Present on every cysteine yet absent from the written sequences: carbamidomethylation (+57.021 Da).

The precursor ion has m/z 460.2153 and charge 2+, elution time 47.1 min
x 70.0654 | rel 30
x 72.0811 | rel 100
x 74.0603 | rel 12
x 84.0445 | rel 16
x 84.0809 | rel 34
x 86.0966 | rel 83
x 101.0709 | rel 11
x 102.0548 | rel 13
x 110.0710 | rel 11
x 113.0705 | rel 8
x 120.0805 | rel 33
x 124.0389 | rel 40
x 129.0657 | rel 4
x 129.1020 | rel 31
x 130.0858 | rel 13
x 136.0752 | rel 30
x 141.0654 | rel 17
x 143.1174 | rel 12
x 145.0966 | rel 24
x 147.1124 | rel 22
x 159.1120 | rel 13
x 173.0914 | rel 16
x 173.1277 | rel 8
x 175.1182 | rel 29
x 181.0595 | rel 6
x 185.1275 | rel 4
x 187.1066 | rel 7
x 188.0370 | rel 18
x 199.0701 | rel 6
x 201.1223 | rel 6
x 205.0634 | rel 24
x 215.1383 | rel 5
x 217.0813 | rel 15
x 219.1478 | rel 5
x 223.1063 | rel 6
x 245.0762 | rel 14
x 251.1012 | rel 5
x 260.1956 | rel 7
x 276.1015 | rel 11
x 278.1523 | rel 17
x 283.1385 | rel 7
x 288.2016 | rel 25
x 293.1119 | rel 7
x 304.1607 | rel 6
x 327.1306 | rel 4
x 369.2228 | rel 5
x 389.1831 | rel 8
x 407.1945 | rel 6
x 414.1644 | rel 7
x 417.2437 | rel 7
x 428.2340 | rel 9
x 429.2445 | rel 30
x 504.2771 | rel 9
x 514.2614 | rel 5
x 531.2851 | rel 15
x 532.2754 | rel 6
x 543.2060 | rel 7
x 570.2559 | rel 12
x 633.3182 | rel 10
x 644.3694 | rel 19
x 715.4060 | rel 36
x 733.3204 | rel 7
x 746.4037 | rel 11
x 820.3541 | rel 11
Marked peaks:
147.1124,y1 +K
278.1523,y2 +M
407.1945,y3 +E
570.2559,y4 +Y
733.3204,y5 +Y
820.3541,y6 +S
187.1066,b2 +VS
129.1020,y1-H2O
130.0858,y1-NH3
389.1831,y3-H2O
159.1120,a2
414.1644,internal SYY
543.2060,internal SYYE
72.0811,Imm-V
84.0445,Imm-E-H2O
84.0809,Imm-K-NH3
102.0548,Imm-E
136.0752,Imm-Y
Candidate: VSYYEMK
How sure: very high
Mods: none
Molecular formula: C42H62N8O13S
Backbone bonds with an ion: 6 of 6
Observed mass: 918.416 Da

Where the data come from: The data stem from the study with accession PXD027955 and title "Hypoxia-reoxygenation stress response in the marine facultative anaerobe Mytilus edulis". The sample originates from Mytilus edulis. Sample details: material: digestive gland mitochondria; extract: phosphoprotein enrichment; treatment: normoxic control. Digested with trypsin. Measured on Q Exactive.